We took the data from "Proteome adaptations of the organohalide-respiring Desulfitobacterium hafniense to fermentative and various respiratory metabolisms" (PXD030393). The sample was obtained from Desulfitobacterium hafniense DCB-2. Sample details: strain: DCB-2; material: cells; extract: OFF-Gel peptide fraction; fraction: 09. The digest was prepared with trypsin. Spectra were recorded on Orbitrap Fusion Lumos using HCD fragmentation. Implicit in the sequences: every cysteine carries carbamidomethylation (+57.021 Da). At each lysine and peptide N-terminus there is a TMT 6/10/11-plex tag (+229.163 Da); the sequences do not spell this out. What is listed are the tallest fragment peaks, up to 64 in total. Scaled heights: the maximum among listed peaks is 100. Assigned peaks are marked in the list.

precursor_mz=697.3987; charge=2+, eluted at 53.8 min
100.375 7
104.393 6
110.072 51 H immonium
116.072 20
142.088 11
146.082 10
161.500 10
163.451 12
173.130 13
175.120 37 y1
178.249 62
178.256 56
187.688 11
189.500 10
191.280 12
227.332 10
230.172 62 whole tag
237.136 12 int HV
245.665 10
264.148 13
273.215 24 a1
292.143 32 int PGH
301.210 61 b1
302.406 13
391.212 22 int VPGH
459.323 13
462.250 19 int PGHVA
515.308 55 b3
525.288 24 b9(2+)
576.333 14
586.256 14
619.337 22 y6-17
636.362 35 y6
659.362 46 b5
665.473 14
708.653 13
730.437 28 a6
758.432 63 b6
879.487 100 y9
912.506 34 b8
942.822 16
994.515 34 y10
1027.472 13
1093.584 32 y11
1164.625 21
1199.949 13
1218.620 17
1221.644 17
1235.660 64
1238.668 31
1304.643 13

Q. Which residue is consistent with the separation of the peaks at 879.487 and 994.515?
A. Delta = 115.028; match: aspartate (D) (residue mass 115.027).

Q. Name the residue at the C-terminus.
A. Arginine, written R.

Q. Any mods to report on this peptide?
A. No.

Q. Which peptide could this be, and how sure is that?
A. AVDSGVPGHVAR - secure

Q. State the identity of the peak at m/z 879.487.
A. You are looking at y9 at m/z 879.487, which corresponds to the last 9 residues (SGVPGHVAR), charge 1+.

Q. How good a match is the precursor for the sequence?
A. A theoretical m/z of 697.3911 puts the error at +10.9 ppm.

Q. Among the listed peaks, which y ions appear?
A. y1, y6, y9, y10 and y11.